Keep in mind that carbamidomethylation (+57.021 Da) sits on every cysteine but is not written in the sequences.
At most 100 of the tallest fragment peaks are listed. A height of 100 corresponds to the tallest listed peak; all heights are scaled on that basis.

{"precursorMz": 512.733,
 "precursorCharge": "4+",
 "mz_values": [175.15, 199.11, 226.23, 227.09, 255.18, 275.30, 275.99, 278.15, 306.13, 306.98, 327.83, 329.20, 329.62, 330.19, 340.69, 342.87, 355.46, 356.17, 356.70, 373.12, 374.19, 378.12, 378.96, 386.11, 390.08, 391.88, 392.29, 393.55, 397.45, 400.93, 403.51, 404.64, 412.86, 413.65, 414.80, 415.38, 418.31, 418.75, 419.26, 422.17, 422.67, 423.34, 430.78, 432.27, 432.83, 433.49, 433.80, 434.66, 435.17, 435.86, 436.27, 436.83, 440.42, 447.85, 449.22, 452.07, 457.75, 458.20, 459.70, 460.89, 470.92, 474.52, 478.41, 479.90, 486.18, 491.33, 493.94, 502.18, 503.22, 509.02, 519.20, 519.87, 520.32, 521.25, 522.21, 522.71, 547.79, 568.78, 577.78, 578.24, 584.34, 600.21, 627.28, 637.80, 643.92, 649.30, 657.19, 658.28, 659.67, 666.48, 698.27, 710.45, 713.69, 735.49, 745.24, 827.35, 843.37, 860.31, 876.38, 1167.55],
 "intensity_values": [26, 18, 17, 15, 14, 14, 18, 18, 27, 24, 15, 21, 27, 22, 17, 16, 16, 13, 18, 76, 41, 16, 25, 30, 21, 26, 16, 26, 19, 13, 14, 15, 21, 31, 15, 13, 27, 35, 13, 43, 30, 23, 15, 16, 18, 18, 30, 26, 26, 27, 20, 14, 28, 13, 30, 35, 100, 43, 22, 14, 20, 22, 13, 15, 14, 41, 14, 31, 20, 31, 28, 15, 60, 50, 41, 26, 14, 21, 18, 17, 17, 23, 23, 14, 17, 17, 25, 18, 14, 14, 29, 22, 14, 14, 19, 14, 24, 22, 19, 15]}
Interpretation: KFNEENNEEAGEHFTPR (very strong)
Mods: none
Theoretical neutral mass: 2046.9031 Da
Explained intensity: 22%
Bonds covered: 11 of 16
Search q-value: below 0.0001
Source protein: site-specific DNA-methyltransferase (adenine-specific) (Tery_4473, Q10WB4)
Location: 181-197
Organism: Trichodesmium erythraeum
Observed mass: 2046.903 Da
Peaks accounted for:
mz,ion
175.15,y1
275.99,b2
373.12,y3
390.08,b3
422.17,y7(2+)
457.75,y8(2+)
502.18,b4-NH3 or y4-H2O
519.20,b4
520.32,y4
643.92,y11(2+)
657.19,y5
745.24,b6-NH3
843.37,y7
876.38,b7

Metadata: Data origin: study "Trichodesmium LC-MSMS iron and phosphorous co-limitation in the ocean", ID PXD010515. In terms of species, the sample is from Trichodesmium erythraeum IMS101. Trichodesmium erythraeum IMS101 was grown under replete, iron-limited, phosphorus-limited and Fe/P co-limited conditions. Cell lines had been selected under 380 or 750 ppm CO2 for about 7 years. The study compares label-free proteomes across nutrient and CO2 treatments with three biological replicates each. Sample details: strain: IMS101. Proteins were digested with trypsin. Instrument | Orbitrap Fusion. Fragment m/z values are accurate only to about 0.5.